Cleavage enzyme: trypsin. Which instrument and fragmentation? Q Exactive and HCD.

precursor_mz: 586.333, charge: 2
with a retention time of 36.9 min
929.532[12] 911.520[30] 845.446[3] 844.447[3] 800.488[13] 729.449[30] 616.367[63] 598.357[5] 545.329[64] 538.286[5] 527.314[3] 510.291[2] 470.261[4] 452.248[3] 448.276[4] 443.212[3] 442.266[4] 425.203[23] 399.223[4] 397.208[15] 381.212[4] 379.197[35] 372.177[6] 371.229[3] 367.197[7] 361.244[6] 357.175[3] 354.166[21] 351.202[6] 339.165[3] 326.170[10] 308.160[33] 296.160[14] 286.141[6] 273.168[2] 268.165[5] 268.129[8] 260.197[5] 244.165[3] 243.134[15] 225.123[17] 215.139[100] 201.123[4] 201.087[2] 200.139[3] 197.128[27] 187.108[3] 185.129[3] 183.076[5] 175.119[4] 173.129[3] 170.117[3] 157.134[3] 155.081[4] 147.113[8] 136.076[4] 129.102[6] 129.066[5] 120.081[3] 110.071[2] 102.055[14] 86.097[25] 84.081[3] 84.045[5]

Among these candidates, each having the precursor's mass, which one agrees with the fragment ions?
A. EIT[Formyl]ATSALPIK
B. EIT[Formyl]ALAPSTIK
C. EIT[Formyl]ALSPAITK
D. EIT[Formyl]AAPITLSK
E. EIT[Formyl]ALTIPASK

Answer: B
Series b and y, matched ions: 8 for A, 13 for B, 9 for C, 8 for D and 8 for E.

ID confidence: 0.90
Fragment matches:
84.045  immonium E-H2O
84.081  immonium K-NH3
86.097  immonium L/I
102.055  a1
129.102  y1-H2O
147.113  y1
157.134  internal-AL-CO
183.076  internal-T[Formyl]A-H2O
185.129  internal-AL
201.087  internal-T[Formyl]A
215.139  a2
225.123  b2-H2O
243.134  b2
260.197  y2
268.129  internal-PST-H2O
273.168  y5(2+)
286.141  internal-PST
354.166  b3-H2O
357.175  internal-APST
361.244  y3
372.177  b3
399.223  internal-PSTI
425.203  b4-H2O
443.212  b4
448.276  y4
527.314  y5-H2O
538.286  b5-H2O
545.329  y5
598.357  y6-H2O
616.367  y6
729.449  y7
800.488  y8
911.520  y9-H2O
929.532  y9